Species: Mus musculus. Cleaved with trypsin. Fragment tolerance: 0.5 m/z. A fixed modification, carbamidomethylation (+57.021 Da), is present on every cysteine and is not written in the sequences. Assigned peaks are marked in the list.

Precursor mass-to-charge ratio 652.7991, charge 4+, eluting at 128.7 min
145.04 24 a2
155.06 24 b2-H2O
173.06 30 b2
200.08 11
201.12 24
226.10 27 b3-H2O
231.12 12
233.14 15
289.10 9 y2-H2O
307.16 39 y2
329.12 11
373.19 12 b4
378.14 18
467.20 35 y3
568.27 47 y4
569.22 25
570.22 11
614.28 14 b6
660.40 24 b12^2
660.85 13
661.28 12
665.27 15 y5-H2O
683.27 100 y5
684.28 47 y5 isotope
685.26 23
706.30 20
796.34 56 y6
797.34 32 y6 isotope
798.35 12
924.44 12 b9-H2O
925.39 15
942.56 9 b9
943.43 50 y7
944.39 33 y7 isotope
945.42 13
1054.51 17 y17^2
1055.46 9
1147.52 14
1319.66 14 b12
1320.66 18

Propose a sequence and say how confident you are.
1. ATAEQLKTVM[Oxidation]DDFAQFLDTCCK | 0.99

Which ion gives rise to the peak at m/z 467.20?
You are looking at y3 at m/z 467.20, which corresponds to the last 3 residues (CCK), charge 1+.

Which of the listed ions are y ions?
y2, y3, y4, y5, y6, y7 and y17.